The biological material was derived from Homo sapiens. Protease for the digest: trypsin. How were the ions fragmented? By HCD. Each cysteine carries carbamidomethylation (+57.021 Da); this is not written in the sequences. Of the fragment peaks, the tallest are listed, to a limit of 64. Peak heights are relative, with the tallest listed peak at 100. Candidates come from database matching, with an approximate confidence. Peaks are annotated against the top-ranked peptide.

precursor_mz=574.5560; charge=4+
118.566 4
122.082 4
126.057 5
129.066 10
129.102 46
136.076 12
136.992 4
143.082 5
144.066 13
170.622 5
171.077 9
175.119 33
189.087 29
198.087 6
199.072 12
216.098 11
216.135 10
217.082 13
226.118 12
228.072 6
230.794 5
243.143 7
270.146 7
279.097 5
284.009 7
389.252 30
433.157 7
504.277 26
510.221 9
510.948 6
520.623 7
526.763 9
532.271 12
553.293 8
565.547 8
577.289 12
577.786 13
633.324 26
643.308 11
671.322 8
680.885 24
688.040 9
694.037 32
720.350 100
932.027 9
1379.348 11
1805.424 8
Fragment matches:
mz,ion
175.119,y1 +R
389.252,y3 +TI
504.277,y4 +D
633.324,y5 +E
720.350,y6 +S
694.037,y18^3
216.098,b2 +TN
198.087,b2-18
199.072,b2-17
189.087,int. DT-28
216.135,int. KS
217.082,int. DT
243.143,int. NK
433.157,int. SEDT
Putative peptide: TNSMNKLKKSKDTVSEDTIR
Confidence: 0.90
Lower-ranked matches: none in contention
Precursor error: +2.1 ppm
Explained intensity: 51%
Bonds covered: 6 of 19
Protein: Ribosome-recycling factor, mitochondrial (MRRF, Q96E11)
Protein's organism: Homo sapiens
Observed mass: 2294.195 Da